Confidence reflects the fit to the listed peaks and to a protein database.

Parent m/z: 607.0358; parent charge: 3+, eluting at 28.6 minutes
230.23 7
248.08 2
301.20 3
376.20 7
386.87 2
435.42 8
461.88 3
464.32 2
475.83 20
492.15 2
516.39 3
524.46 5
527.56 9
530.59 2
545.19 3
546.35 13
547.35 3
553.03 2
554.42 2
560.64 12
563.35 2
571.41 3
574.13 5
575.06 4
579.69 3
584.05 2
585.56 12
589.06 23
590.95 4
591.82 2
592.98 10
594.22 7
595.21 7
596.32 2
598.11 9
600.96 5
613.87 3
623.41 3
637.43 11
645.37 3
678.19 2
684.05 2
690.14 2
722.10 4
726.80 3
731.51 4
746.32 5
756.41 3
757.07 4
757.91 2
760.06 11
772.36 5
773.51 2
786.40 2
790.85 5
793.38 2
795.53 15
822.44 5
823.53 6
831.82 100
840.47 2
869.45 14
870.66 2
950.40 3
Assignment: (tmt)-AYEK(tmt)PPEK(ac)K(tmt)
Confidence: 0.99
Next best: none
Mass error: -0.2 ppm | Explained intensity: 24% | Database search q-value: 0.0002 | Protein match: Interleukin enhancer-binding factor 2 (ILF2, Q12905) | Protein positions: 357-365 | Taxon: Homo sapiens | Neutral mass: 1818.086 Da
Peak assignments: 376.20: y1, 546.35: y2, 772.36: y4, 869.45: y5, 435.42: y5++, 613.87: y6++, 760.06: y8++, 301.20: b1, 464.32: b2, 475.83: b4++, 637.43: b7++, 547.35: y2 13C, 773.51: y4 13C

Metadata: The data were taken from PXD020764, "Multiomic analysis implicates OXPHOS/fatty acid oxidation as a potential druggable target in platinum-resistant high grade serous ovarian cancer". Sample: Homo sapiens. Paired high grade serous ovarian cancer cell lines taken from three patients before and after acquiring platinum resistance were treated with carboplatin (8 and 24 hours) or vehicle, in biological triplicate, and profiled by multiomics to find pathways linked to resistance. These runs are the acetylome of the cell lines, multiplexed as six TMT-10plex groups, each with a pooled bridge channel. Sample details: material: cells; health: high grade serous ovarian cancer; extract: acetyl-lysine peptide enrichment (acetylome); multiplexed conditions: cell line pairs (platinum-sensitive and resistant), carboplatin 8 h, 24 h or vehicle, plus bridge channel. Cleavage enzyme: trypsin. For these measurements the instrument was Orbitrap Fusion and fragmentation was done by CID. Fragment tolerance: 0.5 m/z.